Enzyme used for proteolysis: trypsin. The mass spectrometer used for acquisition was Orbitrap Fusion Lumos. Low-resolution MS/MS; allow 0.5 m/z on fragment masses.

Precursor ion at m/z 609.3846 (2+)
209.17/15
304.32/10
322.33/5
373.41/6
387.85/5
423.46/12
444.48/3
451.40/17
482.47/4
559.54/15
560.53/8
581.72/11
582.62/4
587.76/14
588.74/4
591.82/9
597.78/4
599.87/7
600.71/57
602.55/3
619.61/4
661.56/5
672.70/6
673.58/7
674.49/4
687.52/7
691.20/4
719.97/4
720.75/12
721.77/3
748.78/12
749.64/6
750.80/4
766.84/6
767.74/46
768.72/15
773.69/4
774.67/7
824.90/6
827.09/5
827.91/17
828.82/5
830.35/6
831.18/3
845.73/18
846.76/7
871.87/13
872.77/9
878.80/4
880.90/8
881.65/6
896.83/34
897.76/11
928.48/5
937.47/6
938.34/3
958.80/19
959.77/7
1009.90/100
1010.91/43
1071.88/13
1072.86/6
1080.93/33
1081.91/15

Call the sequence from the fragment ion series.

From precursor m/z 609.3846 and charge 2+, the neutral mass comes to 1216.755 Da.

y series from the C-terminal end, starting value H2O + H+ (19.018):
y 373.41: +354.39 = an unassigned stretch
y 444.48: +71.07 = A
y 767.74: +323.26 = maybe H + W; order not shown
y 896.83: +129.09 = E
y 1009.90: +113.07 = L/I
y 1080.93: +71.03 = A
From the last y ion to the intact peptide (MH+): 136.83 = H

b series, N-terminal residue first, counted from a proton (1.007):
b2 209.17: +208.16 = maybe A + H; order not shown
b3 322.33: +113.16 = L/I
b4 451.40: +129.07 = E
b6 661.56: +210.16 = maybe L/I + P; order not shown
b7 774.67: +113.11 = L/I
b8 845.73: +71.06 = A
b9 958.80: +113.07 = L/I
b10 1071.88: +113.08 = L/I
Last b ion to whole peptide (MH+, less water): 127.87 = K/Q

Reading, N- to C-terminus: HALE<gap 210.16>LALL(K/Q) (unresolved stretches are given as masses). Read L as L or I.

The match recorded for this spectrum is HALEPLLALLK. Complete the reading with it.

PL accounts for the 210.16 gap (calc. 210.137).
The peptide's calculated mass is 1216.754 Da.

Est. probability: 99%
Peak identities: b2 = 209.17, b3-H2O = 304.32, b3 = 322.33, y3 = 373.41, a4 = 423.46, y4 = 444.48, b4 = 451.40, prec-H2O 2+ = 600.71, b6 = 661.56, y7 = 767.74, y7 isotope = 768.72, b7 = 774.67, b8 = 845.73, b8 isotope = 846.76, y8-H2O = 878.80, y8 = 896.83, y8 isotope = 897.76, b9 = 958.80, b9 isotope = 959.77, y9 = 1009.90, y9 isotope = 1010.91, b10 = 1071.88, b10 isotope = 1072.86, y10 = 1080.93, y10 isotope = 1081.91